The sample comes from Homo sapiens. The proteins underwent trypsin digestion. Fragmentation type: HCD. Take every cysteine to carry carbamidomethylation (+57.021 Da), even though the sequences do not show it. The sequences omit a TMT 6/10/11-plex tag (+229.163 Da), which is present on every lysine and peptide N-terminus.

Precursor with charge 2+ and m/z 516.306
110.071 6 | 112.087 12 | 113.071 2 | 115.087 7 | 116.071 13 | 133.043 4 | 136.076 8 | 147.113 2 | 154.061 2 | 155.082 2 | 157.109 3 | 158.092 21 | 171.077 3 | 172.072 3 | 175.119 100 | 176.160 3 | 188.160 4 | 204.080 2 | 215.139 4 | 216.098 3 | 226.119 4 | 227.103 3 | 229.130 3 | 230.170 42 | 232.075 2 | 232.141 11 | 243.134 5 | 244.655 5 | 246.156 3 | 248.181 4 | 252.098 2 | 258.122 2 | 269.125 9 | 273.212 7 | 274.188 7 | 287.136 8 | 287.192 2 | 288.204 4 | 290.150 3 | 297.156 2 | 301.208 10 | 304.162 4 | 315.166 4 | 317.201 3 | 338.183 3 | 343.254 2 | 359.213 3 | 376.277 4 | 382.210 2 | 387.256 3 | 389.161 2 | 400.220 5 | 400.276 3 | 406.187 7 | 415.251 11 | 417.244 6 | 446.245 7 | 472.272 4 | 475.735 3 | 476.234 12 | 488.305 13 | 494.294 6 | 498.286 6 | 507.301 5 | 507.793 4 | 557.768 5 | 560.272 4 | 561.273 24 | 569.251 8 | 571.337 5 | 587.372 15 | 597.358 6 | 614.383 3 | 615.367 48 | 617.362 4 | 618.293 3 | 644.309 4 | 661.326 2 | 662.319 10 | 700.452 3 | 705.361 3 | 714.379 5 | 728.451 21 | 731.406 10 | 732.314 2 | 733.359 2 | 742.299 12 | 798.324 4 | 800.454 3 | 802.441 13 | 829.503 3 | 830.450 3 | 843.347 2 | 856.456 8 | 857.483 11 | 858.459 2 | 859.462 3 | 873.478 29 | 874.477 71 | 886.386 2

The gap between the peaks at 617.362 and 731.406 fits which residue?
The observed gap, 114.044, agrees with the residue mass of asparagine (N), 114.043.

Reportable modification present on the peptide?
No.

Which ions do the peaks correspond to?
112.087 -> imm(R-NH3); 157.109 -> y1-H2O; 158.092 -> y1-NH3; 175.119 -> y1; 230.170 -> tag ion; 273.212 -> a1; 287.136 -> y2-NH3; 297.156 -> int(NTV-H2O); 301.208 -> b1; 304.162 -> y2; 315.166 -> int(NTV); 387.256 -> a2; 400.220 -> y3-NH3; 415.251 -> b2; 417.244 -> y3; 488.305 -> a3; 498.286 -> b3-H2O; 507.301 -> parent-H2O++; 507.793 -> parent-NH3++; 587.372 -> a4; 597.358 -> b4-H2O; 615.367 -> b4; 617.362 -> y5; 700.452 -> a5; 714.379 -> y6-NH3; 728.451 -> b5; 731.406 -> y6

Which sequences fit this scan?
ANTVLER
Assignment confidence: fairly confident, 90%
Runners-up: none in contention

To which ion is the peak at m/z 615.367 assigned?
The ion observed at m/z 615.367 is b4. It represents the first 4 residues (ANTV), charge 1+.

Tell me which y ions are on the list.
y1, y2, y3, y5 and y6.

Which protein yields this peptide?
Proton-transporting V-type ATPase complex assembly regulator TMEM9 (TMEM9, Q9P0T7), residues 150 to 156.